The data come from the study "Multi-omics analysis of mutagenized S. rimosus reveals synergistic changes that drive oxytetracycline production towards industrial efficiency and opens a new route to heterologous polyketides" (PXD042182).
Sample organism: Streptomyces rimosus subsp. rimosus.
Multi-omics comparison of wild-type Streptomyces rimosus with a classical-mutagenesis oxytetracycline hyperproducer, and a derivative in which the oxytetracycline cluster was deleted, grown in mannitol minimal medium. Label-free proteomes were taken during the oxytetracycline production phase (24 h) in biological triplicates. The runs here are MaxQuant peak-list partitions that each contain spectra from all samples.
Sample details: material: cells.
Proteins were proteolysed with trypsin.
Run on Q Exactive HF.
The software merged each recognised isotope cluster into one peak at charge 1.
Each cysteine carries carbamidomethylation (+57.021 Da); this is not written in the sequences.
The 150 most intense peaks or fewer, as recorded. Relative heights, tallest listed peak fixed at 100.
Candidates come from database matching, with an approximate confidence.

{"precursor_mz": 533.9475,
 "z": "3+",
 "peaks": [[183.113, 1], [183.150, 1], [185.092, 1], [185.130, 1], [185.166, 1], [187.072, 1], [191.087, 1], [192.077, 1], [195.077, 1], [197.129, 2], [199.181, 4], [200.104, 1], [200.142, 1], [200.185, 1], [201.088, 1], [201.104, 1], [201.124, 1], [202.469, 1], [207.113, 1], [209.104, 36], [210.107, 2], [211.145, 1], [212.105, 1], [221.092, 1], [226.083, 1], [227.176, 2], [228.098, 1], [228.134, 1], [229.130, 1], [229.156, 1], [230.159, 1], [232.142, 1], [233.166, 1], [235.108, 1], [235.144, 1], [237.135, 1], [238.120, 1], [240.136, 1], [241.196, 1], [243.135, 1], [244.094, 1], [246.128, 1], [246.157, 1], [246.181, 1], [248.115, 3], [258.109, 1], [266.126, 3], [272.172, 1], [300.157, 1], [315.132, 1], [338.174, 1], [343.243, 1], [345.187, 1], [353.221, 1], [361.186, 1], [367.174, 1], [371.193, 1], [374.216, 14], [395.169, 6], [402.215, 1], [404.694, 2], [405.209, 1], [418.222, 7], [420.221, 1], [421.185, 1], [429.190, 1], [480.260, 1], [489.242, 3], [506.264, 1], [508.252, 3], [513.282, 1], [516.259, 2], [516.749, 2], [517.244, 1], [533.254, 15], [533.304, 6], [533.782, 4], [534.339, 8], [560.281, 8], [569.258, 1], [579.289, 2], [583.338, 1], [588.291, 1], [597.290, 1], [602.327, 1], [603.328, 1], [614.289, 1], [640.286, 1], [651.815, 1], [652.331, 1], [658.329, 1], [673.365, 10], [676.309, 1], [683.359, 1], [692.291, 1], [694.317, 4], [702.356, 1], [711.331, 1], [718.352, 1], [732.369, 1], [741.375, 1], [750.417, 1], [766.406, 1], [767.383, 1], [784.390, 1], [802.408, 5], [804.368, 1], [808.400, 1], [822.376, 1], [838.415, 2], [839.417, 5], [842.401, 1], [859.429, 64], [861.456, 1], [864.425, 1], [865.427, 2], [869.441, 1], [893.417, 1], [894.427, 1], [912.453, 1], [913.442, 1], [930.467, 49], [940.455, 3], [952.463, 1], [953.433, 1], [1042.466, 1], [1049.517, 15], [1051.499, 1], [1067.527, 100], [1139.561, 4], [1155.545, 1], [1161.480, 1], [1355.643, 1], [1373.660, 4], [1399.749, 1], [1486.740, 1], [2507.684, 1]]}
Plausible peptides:
* LLAYAQTHDQIGNR (fairly confident)
Chemical formula: C69H110N22O22
Monoisotopic mass: 1598.8165 Da
Error: +2.6 ppm
Backbone bonds with an ion: 7 of 13
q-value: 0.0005
Neutral mass: 1598.821 Da
Order taken from the database: A5-Q6, D9-R14
Ions assigned:
y6+: 702.356
y7+: 839.417
y8+: 940.455
y10+: 1139.561
y11++: 651.815
y12+: 1373.660
y13+: 1486.740
b2+: 227.176
y7-NH3+: 822.376
y9-NH3+: 1051.499
y12-H2O+: 1355.643
a2+: 199.181
a2+ M+1: 200.185